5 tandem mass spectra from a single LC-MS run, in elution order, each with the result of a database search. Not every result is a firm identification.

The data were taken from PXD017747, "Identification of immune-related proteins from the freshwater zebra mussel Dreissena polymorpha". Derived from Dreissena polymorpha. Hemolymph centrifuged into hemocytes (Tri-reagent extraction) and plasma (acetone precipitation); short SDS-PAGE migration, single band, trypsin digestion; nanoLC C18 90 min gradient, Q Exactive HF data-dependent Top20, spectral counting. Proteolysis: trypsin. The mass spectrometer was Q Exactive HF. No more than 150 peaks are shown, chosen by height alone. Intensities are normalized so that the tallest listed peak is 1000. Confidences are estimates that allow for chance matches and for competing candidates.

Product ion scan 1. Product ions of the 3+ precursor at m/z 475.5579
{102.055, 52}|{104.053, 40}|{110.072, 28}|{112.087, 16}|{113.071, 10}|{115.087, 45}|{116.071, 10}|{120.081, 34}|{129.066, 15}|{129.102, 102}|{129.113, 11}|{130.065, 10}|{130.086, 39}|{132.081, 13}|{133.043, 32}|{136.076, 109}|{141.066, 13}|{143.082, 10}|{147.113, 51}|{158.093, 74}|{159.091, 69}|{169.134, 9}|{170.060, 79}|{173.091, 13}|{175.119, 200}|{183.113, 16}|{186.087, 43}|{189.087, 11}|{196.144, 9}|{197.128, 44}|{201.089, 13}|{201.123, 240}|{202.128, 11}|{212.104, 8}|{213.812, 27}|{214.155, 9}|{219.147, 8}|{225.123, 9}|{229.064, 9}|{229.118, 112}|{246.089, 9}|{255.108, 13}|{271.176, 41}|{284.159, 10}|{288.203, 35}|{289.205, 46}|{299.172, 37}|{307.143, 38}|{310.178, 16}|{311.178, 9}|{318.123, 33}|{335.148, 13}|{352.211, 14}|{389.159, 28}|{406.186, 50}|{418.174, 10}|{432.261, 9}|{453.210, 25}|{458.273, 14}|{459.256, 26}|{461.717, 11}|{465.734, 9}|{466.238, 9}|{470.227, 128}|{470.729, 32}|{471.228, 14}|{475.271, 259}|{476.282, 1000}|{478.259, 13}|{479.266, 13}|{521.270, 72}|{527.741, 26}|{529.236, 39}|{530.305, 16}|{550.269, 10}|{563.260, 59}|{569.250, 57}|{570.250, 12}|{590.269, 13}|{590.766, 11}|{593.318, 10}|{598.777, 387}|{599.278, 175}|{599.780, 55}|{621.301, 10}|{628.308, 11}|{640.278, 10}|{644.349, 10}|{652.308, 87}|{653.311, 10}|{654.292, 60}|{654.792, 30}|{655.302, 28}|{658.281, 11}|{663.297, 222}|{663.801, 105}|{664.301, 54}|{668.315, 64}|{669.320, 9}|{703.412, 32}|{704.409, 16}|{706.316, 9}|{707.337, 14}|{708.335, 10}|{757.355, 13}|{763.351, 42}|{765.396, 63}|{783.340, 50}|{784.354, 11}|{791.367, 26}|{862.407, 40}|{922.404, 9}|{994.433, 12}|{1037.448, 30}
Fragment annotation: 102.055 [Imm-E], 112.087 [Imm-R-NH3], 115.087 [AA-CO internal], 129.113 [Imm-R], 133.043 [Imm-C(cam)], 136.076 [Imm-Y], 143.082 [AA internal], 158.093 [y1-NH3], 175.119 [y1], 201.123 [a2], 202.128 [a2 13C], 229.118 [b2], 318.123 [y2-NH3], 335.148 [y2], 389.159 [y3-NH3], 406.186 [y3], 461.717 [y7-NH3++], 470.227 [y7++], 470.729 [y7++ 13C], 471.228 [y7++ 13C2], 527.741 [y8++], 563.260 [y9++], 569.250 [y4], 570.250 [y4 13C], 590.269 [y10-NH3++], 590.766 [y10-NH3++ 13C], 598.777 [y10++], 599.278 [y10++ 13C], 599.780 [y10++ 13C2], 654.292 [y11-H2O++], 654.792 [y11-H2O++ 13C], 663.297 [y11++], 663.801 [y11++ 13C], 664.301 [y11++ 13C2], 668.315 [y5], 669.320 [y5 13C], 757.355 [b7], 783.340 [y6], 1037.448 [y8-NH3]
Rank 1: VEAADRDVYAC(+57.02)R
Confidence in the match: 0.75
Alternative assignments: other (prob. 0.25)

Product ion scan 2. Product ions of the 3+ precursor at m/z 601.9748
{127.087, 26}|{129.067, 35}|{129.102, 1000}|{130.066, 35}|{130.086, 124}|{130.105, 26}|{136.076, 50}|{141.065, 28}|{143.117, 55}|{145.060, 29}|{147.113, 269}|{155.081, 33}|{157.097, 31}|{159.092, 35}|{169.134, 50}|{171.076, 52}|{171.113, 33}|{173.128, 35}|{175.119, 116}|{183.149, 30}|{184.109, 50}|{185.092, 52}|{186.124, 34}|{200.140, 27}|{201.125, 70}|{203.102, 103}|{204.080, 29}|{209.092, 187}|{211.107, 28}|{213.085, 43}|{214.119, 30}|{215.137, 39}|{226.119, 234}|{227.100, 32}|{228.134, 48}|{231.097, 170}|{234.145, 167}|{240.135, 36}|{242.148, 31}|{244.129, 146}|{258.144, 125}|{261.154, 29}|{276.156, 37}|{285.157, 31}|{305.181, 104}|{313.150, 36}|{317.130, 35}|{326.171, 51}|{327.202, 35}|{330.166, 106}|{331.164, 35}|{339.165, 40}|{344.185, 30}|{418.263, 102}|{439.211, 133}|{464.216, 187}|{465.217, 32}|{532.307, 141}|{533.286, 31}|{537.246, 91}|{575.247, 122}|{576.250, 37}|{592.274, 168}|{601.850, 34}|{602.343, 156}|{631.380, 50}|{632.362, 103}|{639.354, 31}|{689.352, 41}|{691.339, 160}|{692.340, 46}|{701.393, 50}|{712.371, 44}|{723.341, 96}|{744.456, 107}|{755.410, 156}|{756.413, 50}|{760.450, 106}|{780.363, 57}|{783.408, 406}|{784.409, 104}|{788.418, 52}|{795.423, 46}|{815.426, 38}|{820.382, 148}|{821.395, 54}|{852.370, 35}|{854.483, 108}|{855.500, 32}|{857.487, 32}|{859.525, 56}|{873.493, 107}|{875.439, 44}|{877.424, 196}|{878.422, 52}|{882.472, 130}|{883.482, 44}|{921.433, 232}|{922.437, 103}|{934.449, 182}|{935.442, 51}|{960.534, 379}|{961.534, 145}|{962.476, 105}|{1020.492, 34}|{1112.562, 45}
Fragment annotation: 129.102 [y1-H2O], 130.066 [y2-NH3++], 130.086 [y1-NH3], 130.105 [y1-H2O 13C], 145.060 [b2], 147.113 [y1], 214.119 [a3], 258.144 [y2-H2O], 276.156 [y2], 285.157 [VQG internal], 330.166 [VTE internal], 464.216 [y4], 465.217 [y4 13C], 575.247 [y5-NH3], 576.250 [y5-NH3 13C], 592.274 [y5], 639.354 [PIRNSA internal], 691.339 [y6], 692.340 [y6 13C], 712.371 [b7], 755.410 [a8], 756.413 [a8 13C], 783.408 [b8], 784.409 [b8 13C], 820.382 [y7], 854.483 [a9], 882.472 [b9], 883.482 [b9 13C], 921.433 [y8], 922.437 [y8 13C], 1020.492 [y9], 1112.562 [b11]
Rank 1: SGPIRNSAVTEVQGMEK isolated at M+1
Confidence in the match: 0.99
Modified residues: none; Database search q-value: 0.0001

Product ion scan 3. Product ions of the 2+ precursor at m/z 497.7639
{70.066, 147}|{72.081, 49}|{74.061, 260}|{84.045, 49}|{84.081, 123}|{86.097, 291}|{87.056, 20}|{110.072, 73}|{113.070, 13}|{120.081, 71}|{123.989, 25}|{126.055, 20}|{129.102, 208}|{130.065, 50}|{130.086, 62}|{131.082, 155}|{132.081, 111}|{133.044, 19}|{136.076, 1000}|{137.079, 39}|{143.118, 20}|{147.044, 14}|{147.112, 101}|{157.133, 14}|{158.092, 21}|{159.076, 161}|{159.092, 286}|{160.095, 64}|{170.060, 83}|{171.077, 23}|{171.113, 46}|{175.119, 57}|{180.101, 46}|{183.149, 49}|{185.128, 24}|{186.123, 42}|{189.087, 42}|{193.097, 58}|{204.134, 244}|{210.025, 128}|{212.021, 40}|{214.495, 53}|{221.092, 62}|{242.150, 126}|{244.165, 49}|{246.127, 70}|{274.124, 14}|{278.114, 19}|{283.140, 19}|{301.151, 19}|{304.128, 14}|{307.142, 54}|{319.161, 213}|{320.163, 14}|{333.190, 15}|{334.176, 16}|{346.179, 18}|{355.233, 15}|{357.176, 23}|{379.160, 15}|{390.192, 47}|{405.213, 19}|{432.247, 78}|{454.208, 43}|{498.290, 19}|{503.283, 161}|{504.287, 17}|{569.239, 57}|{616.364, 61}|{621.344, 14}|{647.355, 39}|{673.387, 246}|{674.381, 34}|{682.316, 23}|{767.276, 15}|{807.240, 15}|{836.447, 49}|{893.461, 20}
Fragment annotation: 74.061 [a1], 84.081 [Imm-K-NH3], 86.097 [Imm-L/I], 129.102 [y1-H2O], 130.086 [y1-NH3], 131.082 [a2], 136.076 [Imm-Y], 137.079 [Imm-Y 13C], 143.118 [GL-CO internal], 147.112 [y1], 157.133 [LA-CO internal], 159.076 [b2], 171.113 [GL internal], 185.128 [LA internal], 186.123 [y2-H2O], 193.097 [GY-CO internal], 204.134 [y2], 221.092 [GY internal], 242.150 [GLA internal], 278.114 [GYG internal], 301.151 [y3-H2O], 304.128 [b3-H2O], 319.161 [y3], 320.163 [y3 13C], 334.176 [YGL internal], 355.233 [GLAI internal], 357.176 [AIDG internal], 379.160 [b4], 405.213 [YGLA internal], 432.247 [y4], 503.283 [y5], 504.287 [y5 13C], 616.364 [y6], 673.387 [y7], 836.447 [y8], 893.461 [y9]
Rank 1: TGYGLAIDGK
Confidence in the match: 0.75
Alternative assignments: other (prob. 0.25)

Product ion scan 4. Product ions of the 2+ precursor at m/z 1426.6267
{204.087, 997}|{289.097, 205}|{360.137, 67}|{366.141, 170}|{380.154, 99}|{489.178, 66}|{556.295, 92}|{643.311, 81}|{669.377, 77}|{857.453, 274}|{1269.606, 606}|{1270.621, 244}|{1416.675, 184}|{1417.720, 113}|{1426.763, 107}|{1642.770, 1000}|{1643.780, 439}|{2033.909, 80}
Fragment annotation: 289.097 [b2], 360.137 [b3], 489.178 [b4], 556.295 [y4], 669.377 [y5], 857.453 [y7], 1269.606 [y11], 1270.621 [y11 13C], 1416.675 [y12], 1642.770 [y14], 1643.780 [y14 13C], 2033.909 [y17]
Rank 1: C(+57.02)QAEGC(+57.02)LFEDPEFPAEDTSIFFSR
Confidence in the match: 0.90
Modified residues: carbamidomethylation on C1 and carbamidomethylation on C6; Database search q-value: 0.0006; Protein match: Calpain catalytic domain-containing protein (DPMN_099114, A0A9D4LEW5)

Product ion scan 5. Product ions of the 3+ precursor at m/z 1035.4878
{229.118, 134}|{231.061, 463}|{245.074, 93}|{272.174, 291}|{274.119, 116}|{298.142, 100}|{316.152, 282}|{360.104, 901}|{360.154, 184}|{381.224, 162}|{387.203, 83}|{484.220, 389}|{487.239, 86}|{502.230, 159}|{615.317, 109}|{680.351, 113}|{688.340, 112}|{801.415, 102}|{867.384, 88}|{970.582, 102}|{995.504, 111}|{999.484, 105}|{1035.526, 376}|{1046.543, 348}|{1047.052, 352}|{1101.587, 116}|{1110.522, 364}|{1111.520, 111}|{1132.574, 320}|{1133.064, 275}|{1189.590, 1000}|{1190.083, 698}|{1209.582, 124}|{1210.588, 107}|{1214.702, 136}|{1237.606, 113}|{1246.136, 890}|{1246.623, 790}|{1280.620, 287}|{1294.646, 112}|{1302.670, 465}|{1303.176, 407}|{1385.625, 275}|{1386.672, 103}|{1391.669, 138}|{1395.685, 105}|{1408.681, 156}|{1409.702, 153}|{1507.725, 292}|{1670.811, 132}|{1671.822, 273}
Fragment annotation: 231.061 [b2], 298.142 [DIS-H2O internal], 316.152 [DIS internal], 360.104 [b3], 360.154 [PFD internal], 381.224 [y3], 680.351 [y6], 1110.522 [y10], 1111.520 [y10 13C], 1209.582 [y11], 1210.588 [y11 13C], 1280.620 [y12], 1408.681 [y13], 1670.811 [y15], 1671.822 [y15 13C]
Rank 1: DDEIC(+57.02)PFDISQIYVQAVDSDIANNPHK isolated at M+1
Confidence in the match: 0.90
Modified residues: carbamidomethylation on C5; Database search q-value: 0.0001; Protein match: NTR domain-containing protein (DPMN_128611, A0A9D4JWL6)